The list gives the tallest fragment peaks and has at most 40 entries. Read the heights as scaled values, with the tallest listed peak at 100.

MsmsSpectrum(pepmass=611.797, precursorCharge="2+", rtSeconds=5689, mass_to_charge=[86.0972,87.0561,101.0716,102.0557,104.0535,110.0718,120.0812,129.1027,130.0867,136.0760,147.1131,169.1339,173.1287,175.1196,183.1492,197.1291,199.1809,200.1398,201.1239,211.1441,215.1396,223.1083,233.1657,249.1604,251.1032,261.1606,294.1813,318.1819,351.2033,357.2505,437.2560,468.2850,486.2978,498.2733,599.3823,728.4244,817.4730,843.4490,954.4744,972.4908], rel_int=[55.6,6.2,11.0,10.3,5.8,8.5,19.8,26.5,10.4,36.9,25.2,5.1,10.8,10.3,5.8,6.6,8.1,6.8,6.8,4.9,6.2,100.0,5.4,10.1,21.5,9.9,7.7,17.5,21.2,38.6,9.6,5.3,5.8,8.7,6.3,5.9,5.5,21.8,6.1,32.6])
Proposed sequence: SYEDELEPLK
Chance of being right: 0.99
Next best: n/a
PTMs: none
Elemental formula: C54H83N11O21
Monoisotopic mass: 1221.5765 Da
Share of listed intensity explained: 67%
Cleavages seen: 7 of 9
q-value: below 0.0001
Residues whose order the peaks leave open: S1-Y2, P8-L9
Labelled peaks: {"y1 +K": 147.1131, "y3 +PL": 357.2505, "y4 +E": 486.2978, "y5 +L": 599.3823, "y6 +E": 728.4244, "y7 +D": 843.4490, "y8 +E": 972.4908, "b2 +SY": 251.1032, "y1-18": 129.1027, "y1-17": 130.0867, "y4-18": 468.2850, "y8-18": 954.4744, "a2": 223.1083, "internal PL-28": 183.1492, "internal PL": 211.1441, "Imm-L/I": 86.0972, "Imm-E": 102.0557, "Imm-Y": 136.0760}

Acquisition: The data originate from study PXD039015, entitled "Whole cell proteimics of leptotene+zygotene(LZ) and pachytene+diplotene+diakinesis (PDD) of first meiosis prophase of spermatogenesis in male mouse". The sample was obtained from Mus musculus. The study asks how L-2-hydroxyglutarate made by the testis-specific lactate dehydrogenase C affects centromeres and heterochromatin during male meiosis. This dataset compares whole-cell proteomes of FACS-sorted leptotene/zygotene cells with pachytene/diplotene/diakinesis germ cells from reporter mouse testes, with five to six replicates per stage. For digestion, trypsin was used. The peptide ions were fragmented by HCD; the mass spectrometer was Q Exactive Plus.